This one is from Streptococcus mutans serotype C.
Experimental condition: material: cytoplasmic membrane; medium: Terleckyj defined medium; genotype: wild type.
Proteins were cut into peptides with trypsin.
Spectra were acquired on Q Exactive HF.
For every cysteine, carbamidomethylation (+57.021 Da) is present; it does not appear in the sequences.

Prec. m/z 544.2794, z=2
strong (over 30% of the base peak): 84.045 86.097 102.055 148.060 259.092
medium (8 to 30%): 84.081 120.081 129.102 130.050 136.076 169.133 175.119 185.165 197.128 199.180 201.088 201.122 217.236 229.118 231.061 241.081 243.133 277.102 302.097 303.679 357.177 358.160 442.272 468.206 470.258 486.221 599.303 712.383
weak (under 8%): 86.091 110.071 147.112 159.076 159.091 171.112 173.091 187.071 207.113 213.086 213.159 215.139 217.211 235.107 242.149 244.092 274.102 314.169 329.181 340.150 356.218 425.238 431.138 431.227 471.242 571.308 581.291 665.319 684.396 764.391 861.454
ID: LGADIEIVEE
Est. probability: 0.99
Not ruled out: none
Theoretical neutral mass: 1086.5445 Da | Mass error: -0.2 ppm | Share of listed intensity explained: 63% | Bonds covered: 8 of 9 | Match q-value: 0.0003 | Source protein: UDP-N-acetylglucosamine 1-carboxyvinyltransferase 2 (murA2, Q8DT24) | Protein positions: 410-419 | Species: Streptococcus mutans | Observed mass: 1086.544 Da
What each peak is:
84.045  imm. E-H2O
86.097  imm. L/I
102.055  imm. E
130.050  y1-H2O
148.060  y1
159.076  AD-CO internal
171.112  b2
185.165  IV-CO internal
187.071  AD internal
201.122  DI-CO internal
213.159  IV internal
215.139  IE-CO internal
229.118  DI internal
242.149  b3
243.133  IE internal
244.092  GAD internal
259.092  y2-H2O
277.102  y2
329.181  a4
356.218  IEI internal
357.177  b4
358.160  y3-H2O
470.258  b5
471.242  y4-H2O
571.308  a6
581.291  b6-H2O
599.303  b6
684.396  a7
712.383  b7